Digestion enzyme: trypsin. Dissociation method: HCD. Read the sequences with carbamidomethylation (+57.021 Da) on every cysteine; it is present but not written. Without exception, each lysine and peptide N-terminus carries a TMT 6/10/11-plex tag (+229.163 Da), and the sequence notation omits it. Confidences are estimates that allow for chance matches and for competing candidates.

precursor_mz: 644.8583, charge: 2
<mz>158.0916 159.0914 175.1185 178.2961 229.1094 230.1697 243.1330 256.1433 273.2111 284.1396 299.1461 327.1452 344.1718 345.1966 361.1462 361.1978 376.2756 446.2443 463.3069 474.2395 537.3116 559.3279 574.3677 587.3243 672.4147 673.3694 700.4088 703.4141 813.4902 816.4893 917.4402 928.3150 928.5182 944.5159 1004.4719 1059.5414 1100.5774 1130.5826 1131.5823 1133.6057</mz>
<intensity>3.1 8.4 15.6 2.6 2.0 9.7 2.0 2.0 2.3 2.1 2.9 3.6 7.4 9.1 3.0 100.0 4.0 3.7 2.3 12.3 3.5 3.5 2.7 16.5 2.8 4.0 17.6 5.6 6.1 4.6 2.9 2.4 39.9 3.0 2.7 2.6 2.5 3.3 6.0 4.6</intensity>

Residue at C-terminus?
Arginine, written R.

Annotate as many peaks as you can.
175.1185 = y1, 361.1978 = y2, 944.5159 = y7, 345.1966 = b1, 474.2395 = b2, 587.3243 = b3, 700.4088 = b4, 813.4902 = b5, 928.5182 = b6, 158.0916 = y1-17, 344.1718 = y2-17, 446.2443 = a2, 559.3279 = a3, 672.4147 = a4, 243.1330 = internal-EL, 159.0914 = immonium W, 230.1697 = whole tag

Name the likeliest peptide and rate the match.
- DELLLDWR (99%)

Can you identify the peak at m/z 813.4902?
The ion at m/z 813.4902 is b5, corresponding to the first 5 residues (DELLL), charge 1+.

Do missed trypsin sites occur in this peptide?
Zero missed sites.

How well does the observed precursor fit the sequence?
The theoretical m/z is 644.8586, which gives an error of -0.4 ppm.